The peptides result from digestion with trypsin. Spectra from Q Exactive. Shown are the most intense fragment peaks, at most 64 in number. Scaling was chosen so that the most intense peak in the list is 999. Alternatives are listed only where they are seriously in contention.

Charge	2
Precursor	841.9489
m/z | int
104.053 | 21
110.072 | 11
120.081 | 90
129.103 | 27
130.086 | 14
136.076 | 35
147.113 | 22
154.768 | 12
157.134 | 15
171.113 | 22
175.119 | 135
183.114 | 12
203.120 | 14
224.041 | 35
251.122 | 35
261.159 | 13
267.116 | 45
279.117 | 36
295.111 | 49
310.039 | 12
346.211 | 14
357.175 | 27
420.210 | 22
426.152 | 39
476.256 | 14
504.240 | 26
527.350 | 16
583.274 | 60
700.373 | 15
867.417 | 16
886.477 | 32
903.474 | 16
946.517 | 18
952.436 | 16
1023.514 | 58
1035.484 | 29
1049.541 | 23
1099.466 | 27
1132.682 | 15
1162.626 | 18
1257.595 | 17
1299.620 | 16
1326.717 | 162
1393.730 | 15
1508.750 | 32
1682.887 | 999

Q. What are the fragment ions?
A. 175.119 (y1) | 1326.717 (y11) | 171.113 (b2) | 357.175 (b4) | 504.240 (b5) | 867.417 (b8) | 1023.514 (b10) | 1393.730 (b13) | 1508.750 (b14) | 700.373 (y6-NH3) | 886.477 (y8-NH3) | 1049.541 (y9-NH3) | 1162.626 (y10-NH3) | 1682.887 (precursor) | 120.081 (imm F) | 136.076 (imm Y)

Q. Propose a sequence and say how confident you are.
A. IGADFLYSVGTLRDR (0.99)

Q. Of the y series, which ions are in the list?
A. y1 and y11.

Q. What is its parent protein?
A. Elongation factor G (fusA, P80868), residues 140 to 154.